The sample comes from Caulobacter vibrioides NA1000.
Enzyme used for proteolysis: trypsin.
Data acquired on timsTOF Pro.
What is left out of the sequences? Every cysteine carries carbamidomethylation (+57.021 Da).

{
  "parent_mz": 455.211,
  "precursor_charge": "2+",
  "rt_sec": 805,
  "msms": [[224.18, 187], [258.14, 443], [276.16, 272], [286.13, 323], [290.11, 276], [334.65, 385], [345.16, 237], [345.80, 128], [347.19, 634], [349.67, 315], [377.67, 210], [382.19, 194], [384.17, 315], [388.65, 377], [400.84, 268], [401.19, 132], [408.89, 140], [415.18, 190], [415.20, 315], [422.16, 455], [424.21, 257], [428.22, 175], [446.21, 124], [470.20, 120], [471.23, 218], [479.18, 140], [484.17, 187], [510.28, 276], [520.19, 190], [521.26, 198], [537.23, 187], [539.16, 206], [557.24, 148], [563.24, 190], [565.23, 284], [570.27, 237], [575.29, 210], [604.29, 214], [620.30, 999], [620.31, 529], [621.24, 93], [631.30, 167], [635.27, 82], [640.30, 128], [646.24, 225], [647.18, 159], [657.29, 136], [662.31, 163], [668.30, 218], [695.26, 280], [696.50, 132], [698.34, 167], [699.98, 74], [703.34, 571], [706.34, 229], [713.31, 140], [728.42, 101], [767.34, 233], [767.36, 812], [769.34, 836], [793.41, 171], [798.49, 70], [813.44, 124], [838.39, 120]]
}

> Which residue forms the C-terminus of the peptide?
It is lysine (K).

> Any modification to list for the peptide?
Yes, specifically oxidation on M3.

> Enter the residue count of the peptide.
Number of residues: 8.

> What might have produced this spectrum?
1. AAM(+15.99)CIAEK (firm)

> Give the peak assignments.
y2-H2O 258.14; y2 276.16; b3 290.11; y3 347.19; y6++ 384.17; precursor-H2O++ 446.21; b5 563.24; b6-CH4SO 570.27; y5 620.31; y6 767.34; y7 838.39

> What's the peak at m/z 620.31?
It is y5 at m/z 620.31: the last 5 residues (CIAEK), charge 1+.